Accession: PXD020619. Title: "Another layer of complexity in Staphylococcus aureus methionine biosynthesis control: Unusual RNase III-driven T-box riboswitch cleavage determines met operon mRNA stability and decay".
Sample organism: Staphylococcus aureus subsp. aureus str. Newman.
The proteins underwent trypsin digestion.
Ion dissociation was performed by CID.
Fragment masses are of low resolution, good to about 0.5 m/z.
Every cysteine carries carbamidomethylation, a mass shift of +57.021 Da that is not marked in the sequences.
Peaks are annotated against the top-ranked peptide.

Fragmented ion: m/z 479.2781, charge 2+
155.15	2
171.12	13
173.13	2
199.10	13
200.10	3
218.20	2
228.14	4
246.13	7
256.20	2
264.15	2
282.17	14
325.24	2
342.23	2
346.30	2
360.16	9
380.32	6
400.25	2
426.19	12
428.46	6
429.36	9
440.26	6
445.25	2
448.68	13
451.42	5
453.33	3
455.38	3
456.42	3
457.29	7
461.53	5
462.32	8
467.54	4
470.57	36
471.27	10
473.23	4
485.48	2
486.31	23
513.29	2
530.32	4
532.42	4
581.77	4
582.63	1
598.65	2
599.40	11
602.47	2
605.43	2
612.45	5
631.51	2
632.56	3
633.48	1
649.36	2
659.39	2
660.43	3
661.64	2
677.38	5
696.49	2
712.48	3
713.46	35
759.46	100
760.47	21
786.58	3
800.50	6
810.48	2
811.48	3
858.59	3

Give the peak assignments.
* 759.46 = y6
* 470.57 = precursor-18^2
* 760.47 = y6 iso1
* 171.12 = a2
* 199.10 = b2
* 612.45 = y5
* 858.59 = y7
* 786.58 = b7-17
* 256.20 = y2
* 155.15 = y1

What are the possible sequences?
#1 VVFNEITK(+8) | fairly high